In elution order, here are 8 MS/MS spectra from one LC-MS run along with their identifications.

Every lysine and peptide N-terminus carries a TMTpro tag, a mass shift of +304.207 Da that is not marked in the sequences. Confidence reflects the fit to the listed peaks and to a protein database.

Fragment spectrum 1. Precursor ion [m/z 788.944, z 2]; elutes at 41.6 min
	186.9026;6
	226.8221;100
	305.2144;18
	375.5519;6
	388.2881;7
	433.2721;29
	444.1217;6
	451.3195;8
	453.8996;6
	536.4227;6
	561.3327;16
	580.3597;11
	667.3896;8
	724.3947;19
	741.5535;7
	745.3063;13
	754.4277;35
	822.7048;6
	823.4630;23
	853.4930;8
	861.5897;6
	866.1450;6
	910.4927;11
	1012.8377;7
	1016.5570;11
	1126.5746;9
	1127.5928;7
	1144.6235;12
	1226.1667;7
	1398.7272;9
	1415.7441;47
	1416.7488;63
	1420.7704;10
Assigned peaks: cleaved tag = 305.21; b1 = 433.27; y1 = 451.32; b2 = 561.33; y2 = 580.36; y3 = 667.39; b3 = 724.39; y4 = 754.43; b4 = 823.46; y5 = 853.49; b5 = 910.49; y6 = 1016.56; b7 = 1126.57; y7-17 = 1127.59; y7 = 1144.62
Putative IDs:
  QQYVSSEK: near certain
Order taken from the database: none

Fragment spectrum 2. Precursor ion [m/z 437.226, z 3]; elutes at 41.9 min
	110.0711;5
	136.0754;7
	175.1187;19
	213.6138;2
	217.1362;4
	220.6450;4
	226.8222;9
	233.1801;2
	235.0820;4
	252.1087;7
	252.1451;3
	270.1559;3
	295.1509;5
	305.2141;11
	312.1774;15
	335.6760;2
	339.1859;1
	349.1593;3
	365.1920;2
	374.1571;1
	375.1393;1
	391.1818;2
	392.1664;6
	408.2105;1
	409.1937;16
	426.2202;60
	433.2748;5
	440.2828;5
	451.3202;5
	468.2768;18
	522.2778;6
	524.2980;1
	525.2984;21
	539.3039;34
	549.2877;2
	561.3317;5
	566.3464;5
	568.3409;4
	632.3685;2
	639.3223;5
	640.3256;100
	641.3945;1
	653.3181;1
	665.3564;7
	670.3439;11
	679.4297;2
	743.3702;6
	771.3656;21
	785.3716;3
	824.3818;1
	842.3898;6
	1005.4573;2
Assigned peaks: immonium H = 110.07; immonium Y = 136.08; y1 = 175.12; y3^2+ = 213.61; int NH = 252.11; y4^2+ = 270.16; y2-17 = 295.15; cleaved tag = 305.21; y2 = 312.18; y5^2+ = 335.68; int INH = 365.19; y3-18 = 408.21; y3-17 = 409.19; y3 = 426.22; a1 = 440.28; b1 = 468.28; y4-17 = 522.28; b2 = 525.30; y4 = 539.30; b3 = 640.33; y5-17 = 653.32; y5 = 670.34; a4 = 743.37; b4 = 771.37; y6 = 785.37; y7-18 = 824.38; y7 = 842.39
Putative IDs:
  YGDMINHR: near certain
Order taken from the database: none

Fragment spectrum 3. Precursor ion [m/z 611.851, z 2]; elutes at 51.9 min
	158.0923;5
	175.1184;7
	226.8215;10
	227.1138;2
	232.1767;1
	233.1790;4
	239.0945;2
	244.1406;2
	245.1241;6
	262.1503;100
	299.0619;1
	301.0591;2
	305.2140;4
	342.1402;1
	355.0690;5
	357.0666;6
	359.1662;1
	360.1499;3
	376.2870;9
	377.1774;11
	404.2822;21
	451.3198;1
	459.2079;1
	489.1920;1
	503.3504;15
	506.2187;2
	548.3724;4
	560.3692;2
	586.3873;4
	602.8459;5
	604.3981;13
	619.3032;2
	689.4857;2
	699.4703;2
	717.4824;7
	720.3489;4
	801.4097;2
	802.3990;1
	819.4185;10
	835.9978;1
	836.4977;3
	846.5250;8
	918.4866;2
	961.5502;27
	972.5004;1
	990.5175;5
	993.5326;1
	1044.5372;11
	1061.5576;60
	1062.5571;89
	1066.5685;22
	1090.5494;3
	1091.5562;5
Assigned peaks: y1-17 = 158.09; y1 = 175.12; y2-18 = 244.14; y2-17 = 245.12; y2 = 262.15; cleaved tag = 305.21; y3-18 = 359.17; y3-17 = 360.15; a1 = 376.29; y3 = 377.18; b1 = 404.28; int TLED = 459.21; y4-17 = 489.19; b2 = 503.35; y4 = 506.22; b3-18 = 586.39; precursor-18^2+ = 602.85; b3 = 604.40; y5 = 619.30; a4 = 689.49; b4-18 = 699.47; b4 = 717.48; y6 = 720.35; y7-18 = 801.41; y7-17 = 802.40; y7 = 819.42; b5 = 846.53; b6 = 961.55
Putative IDs:
  VVTLEDSR: near certain
Order taken from the database: none

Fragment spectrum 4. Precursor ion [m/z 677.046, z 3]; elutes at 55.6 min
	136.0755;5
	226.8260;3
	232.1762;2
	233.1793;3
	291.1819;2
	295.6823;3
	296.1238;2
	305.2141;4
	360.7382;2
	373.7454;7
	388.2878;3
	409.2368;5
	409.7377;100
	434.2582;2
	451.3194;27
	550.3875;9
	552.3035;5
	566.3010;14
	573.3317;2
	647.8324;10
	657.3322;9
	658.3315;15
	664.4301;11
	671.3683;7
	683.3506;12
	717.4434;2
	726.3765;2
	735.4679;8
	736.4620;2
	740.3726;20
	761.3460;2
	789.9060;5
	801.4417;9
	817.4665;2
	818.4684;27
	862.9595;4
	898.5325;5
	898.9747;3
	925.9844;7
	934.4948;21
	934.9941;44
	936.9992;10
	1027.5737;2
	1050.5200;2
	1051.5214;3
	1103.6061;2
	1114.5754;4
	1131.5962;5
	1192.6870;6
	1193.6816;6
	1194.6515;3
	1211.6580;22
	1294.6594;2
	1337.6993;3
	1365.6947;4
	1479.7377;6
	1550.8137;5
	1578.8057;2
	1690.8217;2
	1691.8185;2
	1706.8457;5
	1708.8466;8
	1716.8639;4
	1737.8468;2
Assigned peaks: immonium Y = 136.08; b2^2+ = 295.68; cleaved tag = 305.21; b4^2+ = 409.74; b1 = 434.26; y1 = 451.32; y2 = 550.39; b7^2+ = 566.30; b2-17 = 573.33; b8^2+ = 647.83; y3 = 664.43; precursor-17^3+ = 671.37; b9^2+ = 683.35; y4 = 735.47; b10^2+ = 740.37; b11^2+ = 789.91; b4-17 = 801.44; b4 = 818.47; y5 = 898.53; y6 = 1027.57; a7 = 1103.61; b7-17 = 1114.58; b7 = 1131.60; y8 = 1211.66; b8 = 1294.66; a9 = 1337.70; b9 = 1365.69; b10 = 1479.74; a11 = 1550.81; b11 = 1578.81
Putative IDs:
  ERLDPSEYANVK: near certain
Order taken from the database: L3-D4, P5-S6

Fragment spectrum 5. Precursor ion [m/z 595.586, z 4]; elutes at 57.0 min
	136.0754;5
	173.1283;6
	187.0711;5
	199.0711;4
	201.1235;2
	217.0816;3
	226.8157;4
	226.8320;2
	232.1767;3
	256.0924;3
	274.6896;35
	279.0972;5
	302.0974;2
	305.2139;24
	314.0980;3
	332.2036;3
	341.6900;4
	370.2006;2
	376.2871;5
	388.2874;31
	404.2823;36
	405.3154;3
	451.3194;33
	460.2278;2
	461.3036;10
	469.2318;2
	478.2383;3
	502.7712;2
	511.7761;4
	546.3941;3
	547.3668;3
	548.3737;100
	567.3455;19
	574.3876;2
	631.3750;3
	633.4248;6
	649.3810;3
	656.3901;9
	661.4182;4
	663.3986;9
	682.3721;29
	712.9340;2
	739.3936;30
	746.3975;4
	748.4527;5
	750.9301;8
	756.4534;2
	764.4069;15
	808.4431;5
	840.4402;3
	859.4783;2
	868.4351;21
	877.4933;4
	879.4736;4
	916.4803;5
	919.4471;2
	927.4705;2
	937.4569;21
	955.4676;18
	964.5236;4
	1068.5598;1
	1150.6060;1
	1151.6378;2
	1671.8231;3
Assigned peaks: immonium Y = 136.08; int SL-28 = 173.13; int GE = 187.07; int ES-18 = 199.07; int SL = 201.12; int ES = 217.08; y2^2+ = 274.69; int YD = 279.10; int DGE = 302.10; cleaved tag = 305.21; y3^2+ = 332.20; a1 = 376.29; b1 = 404.28; y1 = 451.32; int LK = 546.39; y2 = 548.37; b2 = 567.35; int KDT-18 = 631.38; int SLK = 633.42; int KDT = 649.38; y6^2+ = 656.39; int LKD = 661.42; y3 = 663.40; b3 = 682.37; y7^2+ = 712.93; b4 = 739.39; int SLKD = 748.45; b8^2+ = 750.93; y8^2+ = 756.45; int KDTD = 764.41; b9^2+ = 808.44; a5 = 840.44; b5 = 868.44; y5 = 879.47; b11^2+ = 916.48; a6 = 927.47; b6-18 = 937.46; b6 = 955.47; b7 = 1068.56
Putative IDs:
  VYDGESLKDTDPK: near certain
Order taken from the database: none

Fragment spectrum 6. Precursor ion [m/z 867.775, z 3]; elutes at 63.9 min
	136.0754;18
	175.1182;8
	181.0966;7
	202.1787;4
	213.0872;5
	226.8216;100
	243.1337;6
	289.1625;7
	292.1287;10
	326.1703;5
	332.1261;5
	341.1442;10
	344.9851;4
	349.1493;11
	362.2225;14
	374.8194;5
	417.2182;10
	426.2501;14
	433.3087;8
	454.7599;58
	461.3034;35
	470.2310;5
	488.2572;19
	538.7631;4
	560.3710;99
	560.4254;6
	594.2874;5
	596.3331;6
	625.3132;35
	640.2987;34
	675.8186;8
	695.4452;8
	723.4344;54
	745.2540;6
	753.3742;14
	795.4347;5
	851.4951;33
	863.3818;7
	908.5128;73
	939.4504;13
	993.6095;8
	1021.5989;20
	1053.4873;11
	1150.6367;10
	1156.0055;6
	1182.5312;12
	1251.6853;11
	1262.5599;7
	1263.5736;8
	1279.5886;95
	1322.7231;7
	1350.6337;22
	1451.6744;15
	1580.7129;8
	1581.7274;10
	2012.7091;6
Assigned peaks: immonium Y = 136.08; y1 = 175.12; int LE = 243.13; y2 = 289.16; int YQ = 292.13; int PEN = 341.14; int YQG = 349.15; y3 = 417.22; a2 = 433.31; b2 = 461.30; y7^2+ = 470.23; y4 = 488.26; b3 = 560.37; y5 = 625.31; y10^2+ = 640.30; y11^2+ = 675.82; b4 = 723.43; y6 = 753.37; b5 = 851.50; b6 = 908.51; y7 = 939.45; b7 = 1021.60; y8 = 1053.49; b8 = 1150.64; y9 = 1182.53; b9 = 1251.69; y10-17 = 1262.56; y10-17 iso1 = 1263.57; y10 = 1279.59; b10 = 1322.72; y11 = 1350.63; y12 = 1451.67; y13 = 1580.71; y13 iso1 = 1581.73
Putative IDs:
  GVVYQGLETAPENWQHAQNR: near certain
Order taken from the database: G1-V2

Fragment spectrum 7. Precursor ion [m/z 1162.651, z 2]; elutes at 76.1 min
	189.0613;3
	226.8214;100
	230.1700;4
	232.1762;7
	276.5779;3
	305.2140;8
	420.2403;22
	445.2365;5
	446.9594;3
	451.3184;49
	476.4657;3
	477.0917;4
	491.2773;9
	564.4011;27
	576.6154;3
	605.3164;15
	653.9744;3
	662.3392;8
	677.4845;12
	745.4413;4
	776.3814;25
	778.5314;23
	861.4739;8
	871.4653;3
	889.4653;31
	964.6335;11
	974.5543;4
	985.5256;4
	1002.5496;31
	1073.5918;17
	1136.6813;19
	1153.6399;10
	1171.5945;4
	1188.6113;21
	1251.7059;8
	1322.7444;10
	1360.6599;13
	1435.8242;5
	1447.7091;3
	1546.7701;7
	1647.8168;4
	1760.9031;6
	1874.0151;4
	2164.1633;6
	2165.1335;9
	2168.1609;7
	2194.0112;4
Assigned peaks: cleaved tag = 305.21; b1 = 420.24; y1 = 451.32; b2 = 491.28; y2 = 564.40; b3 = 605.32; b4 = 662.34; y3 = 677.48; b5 = 776.38; y4 = 778.53; a6 = 861.47; b6-18 = 871.47; b6 = 889.47; y6 = 964.63; a7 = 974.55; b7-17 = 985.53; b7 = 1002.55; b8 = 1073.59; y8 = 1136.68; precursor-18^2+ = 1153.64; b9-17 = 1171.59; b9 = 1188.61; y9 = 1251.71; y10 = 1322.74; b11 = 1360.66; y11 = 1435.82; b13 = 1546.77; b14 = 1647.82; b15 = 1760.90
Putative IDs:
  DANGNLLADGDSVTIIK: near certain
Order taken from the database: G10-D11, S12-V13

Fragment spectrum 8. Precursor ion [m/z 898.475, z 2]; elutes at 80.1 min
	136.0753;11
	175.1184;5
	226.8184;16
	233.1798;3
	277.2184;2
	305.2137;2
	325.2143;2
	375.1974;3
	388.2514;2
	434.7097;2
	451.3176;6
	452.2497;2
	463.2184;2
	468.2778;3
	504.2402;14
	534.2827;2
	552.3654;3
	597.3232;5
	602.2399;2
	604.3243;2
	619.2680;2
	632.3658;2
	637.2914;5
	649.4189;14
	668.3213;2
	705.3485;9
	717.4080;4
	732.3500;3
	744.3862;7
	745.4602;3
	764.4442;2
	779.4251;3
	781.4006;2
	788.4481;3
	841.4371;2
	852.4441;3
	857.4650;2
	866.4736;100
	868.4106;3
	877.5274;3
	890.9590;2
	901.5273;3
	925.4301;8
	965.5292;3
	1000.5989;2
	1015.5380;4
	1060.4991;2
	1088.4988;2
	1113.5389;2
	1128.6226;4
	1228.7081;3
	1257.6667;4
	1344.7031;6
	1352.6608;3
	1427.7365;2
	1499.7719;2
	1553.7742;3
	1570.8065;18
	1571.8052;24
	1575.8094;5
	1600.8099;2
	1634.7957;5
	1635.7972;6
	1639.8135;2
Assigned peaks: y1 = 175.12; cleaved tag = 305.21; y3 = 375.20; b1 = 452.25; y4 = 504.24; y5-17 = 602.24; b3-64 = 604.32; y5 = 619.27; b3 = 668.32; b4-64 = 717.41; y6 = 732.35; b4 = 781.40; b5-64 = 788.45; b5 = 852.44; precursor-64^2+ = 866.47; b6-64 = 901.53; b6 = 965.53; b7-64 = 1000.60; y9 = 1015.54; y10 = 1128.62; b9-64 = 1228.71; y11 = 1257.67; y12 = 1344.70
Putative IDs:
  M(ox)SEIAIVLDEAER: near certain
Order taken from the database: A11-E12

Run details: The peptides come from proteins digested with trypsin. What were the spectra measured on? Orbitrap Fusion Lumos.